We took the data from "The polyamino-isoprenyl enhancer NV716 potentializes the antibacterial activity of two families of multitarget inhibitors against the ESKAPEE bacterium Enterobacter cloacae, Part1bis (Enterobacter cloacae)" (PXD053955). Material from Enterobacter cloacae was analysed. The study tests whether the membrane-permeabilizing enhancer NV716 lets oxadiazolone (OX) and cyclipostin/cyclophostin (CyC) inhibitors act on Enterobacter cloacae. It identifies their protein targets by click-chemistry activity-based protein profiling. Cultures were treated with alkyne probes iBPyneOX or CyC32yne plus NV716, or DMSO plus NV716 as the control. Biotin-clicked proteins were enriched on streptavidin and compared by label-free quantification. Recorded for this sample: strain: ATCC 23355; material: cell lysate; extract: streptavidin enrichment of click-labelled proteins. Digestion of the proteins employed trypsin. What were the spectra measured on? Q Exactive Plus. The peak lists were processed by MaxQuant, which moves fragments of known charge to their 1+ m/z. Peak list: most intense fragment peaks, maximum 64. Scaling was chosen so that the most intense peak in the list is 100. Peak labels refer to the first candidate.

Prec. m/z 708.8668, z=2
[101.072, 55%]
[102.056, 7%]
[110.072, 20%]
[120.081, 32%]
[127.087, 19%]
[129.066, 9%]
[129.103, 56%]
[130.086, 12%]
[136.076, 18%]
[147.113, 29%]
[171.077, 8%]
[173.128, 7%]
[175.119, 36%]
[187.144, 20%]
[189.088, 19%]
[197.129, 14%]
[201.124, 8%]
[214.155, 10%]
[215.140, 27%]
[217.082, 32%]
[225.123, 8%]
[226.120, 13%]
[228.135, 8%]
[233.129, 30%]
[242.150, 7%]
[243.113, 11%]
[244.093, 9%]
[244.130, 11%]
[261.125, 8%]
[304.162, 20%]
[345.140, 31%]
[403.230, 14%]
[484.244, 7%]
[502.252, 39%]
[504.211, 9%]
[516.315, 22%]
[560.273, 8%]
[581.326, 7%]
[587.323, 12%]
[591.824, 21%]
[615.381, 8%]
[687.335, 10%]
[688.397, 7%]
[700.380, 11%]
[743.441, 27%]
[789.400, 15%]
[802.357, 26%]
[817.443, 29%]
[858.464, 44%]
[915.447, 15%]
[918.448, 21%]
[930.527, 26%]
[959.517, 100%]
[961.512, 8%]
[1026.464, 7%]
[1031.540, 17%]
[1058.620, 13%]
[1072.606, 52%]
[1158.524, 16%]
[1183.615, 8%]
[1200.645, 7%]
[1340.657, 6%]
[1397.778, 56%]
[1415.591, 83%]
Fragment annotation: 175.119 y1+ +R, 304.162 y2+ +E, 403.230 y3+ +V, 516.315 y4+ +L, 615.381 y5+ +V, 743.441 y6+ +Q, 858.464 y7+ +D, 959.517 y8+ +T, 1072.606 y9+ +L, 1200.645 y10+ +Q, 217.082 b2+ +SE, 345.140 b3+ +Q, 802.357 b7+, 591.824 y10-H2O++, 189.088 a2+, 101.072 imm Q, 102.056 imm E
Proposed sequence: SEQLTDQVLVER
Probability: 99%
Could also be: nothing close
Modifications: none
Molecular formula: C59H101N17O23
Cleavages seen: 10 of 11
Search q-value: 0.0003
Stretches of unproven order: S1-E2